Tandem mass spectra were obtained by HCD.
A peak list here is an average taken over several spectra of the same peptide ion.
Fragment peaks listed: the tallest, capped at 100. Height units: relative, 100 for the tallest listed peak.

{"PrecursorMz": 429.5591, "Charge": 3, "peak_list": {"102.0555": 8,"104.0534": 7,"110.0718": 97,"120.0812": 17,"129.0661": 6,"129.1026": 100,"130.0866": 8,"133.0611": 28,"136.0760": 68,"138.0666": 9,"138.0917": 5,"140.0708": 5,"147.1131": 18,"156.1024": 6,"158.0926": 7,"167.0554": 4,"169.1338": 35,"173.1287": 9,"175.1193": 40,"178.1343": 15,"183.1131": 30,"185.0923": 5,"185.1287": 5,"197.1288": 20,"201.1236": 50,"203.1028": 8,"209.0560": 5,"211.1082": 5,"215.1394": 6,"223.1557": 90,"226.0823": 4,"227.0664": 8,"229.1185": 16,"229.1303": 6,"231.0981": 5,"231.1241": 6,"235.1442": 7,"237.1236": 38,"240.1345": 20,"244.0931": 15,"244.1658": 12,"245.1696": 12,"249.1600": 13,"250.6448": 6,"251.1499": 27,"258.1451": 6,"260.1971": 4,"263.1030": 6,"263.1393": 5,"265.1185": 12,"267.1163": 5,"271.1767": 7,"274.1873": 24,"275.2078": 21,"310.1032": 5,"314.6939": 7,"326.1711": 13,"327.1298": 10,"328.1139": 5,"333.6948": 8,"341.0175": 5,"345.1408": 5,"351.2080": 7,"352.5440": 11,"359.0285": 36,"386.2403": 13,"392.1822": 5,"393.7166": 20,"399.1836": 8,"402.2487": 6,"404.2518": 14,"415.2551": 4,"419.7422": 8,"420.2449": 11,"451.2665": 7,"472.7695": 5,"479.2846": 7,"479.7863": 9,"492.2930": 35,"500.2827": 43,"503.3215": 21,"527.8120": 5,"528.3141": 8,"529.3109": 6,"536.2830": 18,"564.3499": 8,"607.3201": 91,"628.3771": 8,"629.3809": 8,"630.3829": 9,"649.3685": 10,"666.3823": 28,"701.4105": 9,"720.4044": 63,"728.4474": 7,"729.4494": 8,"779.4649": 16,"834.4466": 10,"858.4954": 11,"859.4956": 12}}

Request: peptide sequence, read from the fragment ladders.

The precursor sits at m/z 429.5591 with charge 3+, so the neutral mass is 1285.655 Da.

Here is the y series, read from the C-terminus and starting from water plus a proton (19.018):
y1 147.1131: +128.0953 = K
y2 275.2078: +128.0947 = K
y3 404.2518: +129.0440 = E
y4 503.3215: +99.0697 = V
y5 666.3823: +163.0608 = Y
y6 779.4649: +113.0826 = L/I
Going from the last y ion to the whole peptide (MH+): 507.20 = a gap that this step does not resolve

Series: b; read from: N-terminus; start: a proton (1.007):
b2 244.0931: +243.0858 = a gap that may be D + Q, or E + N, or G + W (this step gives no order)
b3 345.1408: +101.0477 = T

From b 345.1408, y 779.4649 and the neutral mass: 163.06 = Y

Sequence with mass gaps: [gap 243.0858]TYLYVEKK. Each L may be isoleucine.

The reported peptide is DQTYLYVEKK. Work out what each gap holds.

Gap 243.0858 -> DQ (243.086)
Its calculated mass is 1285.655 Da, and the precursor gives 1285.655.

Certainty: 0.99
Peaks accounted for:
102.0555	immonium E
129.1026	y1-H2O
130.0866	y1-NH3
136.0760	immonium Y
147.1131	y1
226.0823	b2-H2O
227.0664	b2-NH3
244.0931	b2
275.2078	y2
327.1298	b3-H2O
328.1139	b3-NH3
333.6948	y5^2
345.1408	b3
386.2403	y3-H2O
404.2518	y3
503.3215	y4
666.3823	y5
779.4649	y6